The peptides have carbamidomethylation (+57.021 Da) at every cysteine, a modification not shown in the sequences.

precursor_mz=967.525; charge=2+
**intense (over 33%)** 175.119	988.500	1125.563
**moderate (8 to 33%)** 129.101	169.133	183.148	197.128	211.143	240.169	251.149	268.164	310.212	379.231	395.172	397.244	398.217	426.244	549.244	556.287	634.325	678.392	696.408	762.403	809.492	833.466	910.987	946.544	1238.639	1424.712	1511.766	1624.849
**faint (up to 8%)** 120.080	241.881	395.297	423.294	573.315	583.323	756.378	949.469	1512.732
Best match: IPVLSWIHPESQATVTR (0.99)
Modified residues: none; Chemical formula: C88H140N24O25; Calculated monoisotopic mass: 1933.0421 Da; Bonds covered: 10 of 16; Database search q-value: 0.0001; Source protein: Phosphatidylinositol-3,5-bisphosphate 3-phosphatase MTMR2 (Mtmr2, Q9Z2D1); Measured neutral mass: 1933.035 Da; Order not shown by the fragments: P9-E10, S11-T16
Ion assignments: int. PV-CO at 169.133, y1 at 175.119, a2 at 183.148, int. PV at 197.128, b2 at 211.143, int. IH at 251.149, b3 at 310.212, a4 at 395.297, int. PVLS at 397.244, b4 at 423.294, int. PVLSW at 583.323, b6-H2O at 678.392, b6 at 696.408, y13 2+ at 756.378, y7 at 762.403, b7 at 809.492, y16 2+ at 910.987, b8 at 946.544, y9 at 988.500, y10 at 1125.563, y11 at 1238.639, y12 at 1424.712, y13 at 1511.766, y14 at 1624.849

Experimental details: Source species: Mus musculus. Sample details: material: male germ cells; fraction: fraction 5. Digestion: trypsin. Mass spectrometer Q Exactive HF, fragmentation HCD.